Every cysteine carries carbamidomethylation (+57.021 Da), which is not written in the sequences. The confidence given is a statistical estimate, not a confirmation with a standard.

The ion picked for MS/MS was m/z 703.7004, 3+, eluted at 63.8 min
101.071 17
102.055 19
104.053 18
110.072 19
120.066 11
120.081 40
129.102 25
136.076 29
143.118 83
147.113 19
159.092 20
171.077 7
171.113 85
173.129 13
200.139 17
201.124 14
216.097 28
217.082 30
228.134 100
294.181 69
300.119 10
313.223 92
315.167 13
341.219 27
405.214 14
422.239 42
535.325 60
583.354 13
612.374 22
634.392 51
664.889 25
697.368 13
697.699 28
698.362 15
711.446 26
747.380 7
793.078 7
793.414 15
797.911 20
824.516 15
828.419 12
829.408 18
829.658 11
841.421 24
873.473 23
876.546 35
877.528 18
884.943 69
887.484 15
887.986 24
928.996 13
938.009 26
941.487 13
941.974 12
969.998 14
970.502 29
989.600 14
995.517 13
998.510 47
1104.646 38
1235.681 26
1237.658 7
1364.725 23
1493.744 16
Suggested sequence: LGGISSTEEMDLKVLQFKN
Confidence: 99%
Mods: none; Molecular formula: C92H153N23O31S; Calculated mass: 2108.0824 Da; Protein: E3 ubiquitin-protein ligase BRE1B (RNF40, O75150); Residues: 38-56; Neutral mass: 2108.079 Da; Order taken from the database: D11-N19
Peak labels: 101.07 (imm Q), 102.06 (imm E), 104.05 (imm M), 120.08 (imm F), 143.12 (a2), 171.11 (b2), 173.13 (int(IS-28)), 200.14 (a3), 201.12 (int(IS)), 228.13 (b3), 313.22 (a4), 315.17 (int(GGIS)), 341.22 (b4), 697.70 (prec-18^3), 747.38 (y12^2), 797.91 (y13^2), 841.42 (y14^2), 884.94 (y15^2), 941.49 (y16^2), 970.00 (y17^2), 970.50 (y17^2+i), 998.51 (y18^2), 1104.65 (y9), 1235.68 (y10), 1364.73 (y11)

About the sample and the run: Organism of origin: Homo sapiens. Sample conditions: strain: Jurkat; extract: K-GG peptide immunoprecipitation; method: SILAC triple labelling (light/medium/heavy), basic reversed-phase fractionation; fraction: basic reversed-phase fraction 1. Fragmentation: HCD.